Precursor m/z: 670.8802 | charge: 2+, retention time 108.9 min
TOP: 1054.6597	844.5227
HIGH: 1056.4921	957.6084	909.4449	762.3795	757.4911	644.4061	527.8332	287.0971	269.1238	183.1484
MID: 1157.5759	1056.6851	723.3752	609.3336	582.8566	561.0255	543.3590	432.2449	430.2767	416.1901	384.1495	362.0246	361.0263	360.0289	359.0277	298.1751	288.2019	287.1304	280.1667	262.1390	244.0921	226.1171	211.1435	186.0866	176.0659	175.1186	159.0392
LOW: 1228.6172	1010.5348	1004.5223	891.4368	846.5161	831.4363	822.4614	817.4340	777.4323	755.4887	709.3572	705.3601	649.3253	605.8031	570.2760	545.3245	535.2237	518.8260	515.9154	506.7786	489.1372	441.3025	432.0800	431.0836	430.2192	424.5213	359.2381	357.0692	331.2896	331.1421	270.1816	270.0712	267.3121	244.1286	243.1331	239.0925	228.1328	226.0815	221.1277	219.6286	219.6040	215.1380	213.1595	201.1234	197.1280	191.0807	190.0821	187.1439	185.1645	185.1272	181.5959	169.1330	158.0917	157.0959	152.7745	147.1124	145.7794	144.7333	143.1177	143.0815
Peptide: (carb)-DQPLSLTLAALR, 0.99
Formula: C58H101N17O19
Share of listed intensity explained: 53%
Protein match: 3'-5' RNA nuclease TATDN2 (TATDN2, Q93075)
Residues: 741-752
Species: Homo sapiens
Neutral mass: 1339.746 Da
Peak assignments: 143.0815 -> int(AA), 158.0917 -> y1-NH3, 159.0392 -> b1, 175.1186 -> y1, 183.1484 -> int(PL-CO), 185.1272 -> int(LA), 187.1439 -> int(LT-CO), 197.1280 -> int(LT-H2O), 201.1234 -> int(LS), 211.1435 -> int(PL), 215.1380 -> int(LT), 226.1171 -> int(QP), 270.0712 -> b2-NH3, 280.1667 -> int(PLS-H2O), 287.0971 -> b2, 288.2019 -> y2, 298.1751 -> int(PLS), 359.2381 -> y3, 384.1495 -> b3, 430.2767 -> y4, 518.8260 -> y10-H2O++, 527.8332 -> y10++, 543.3590 -> y5, 582.8566 -> y11-H2O++, 644.4061 -> y6, 757.4911 -> y7, 844.5227 -> y8, 957.6084 -> y9, 1054.6597 -> y10

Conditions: Sample source (organism): Homo sapiens. The sample: strain: NB4; material: cells; medium: RPMI-1640; method: label-free nanoLC-MS/MS, Q Exactive, Top10 HCD. The protease used was trypsin. Method used for fragmentation: HCD.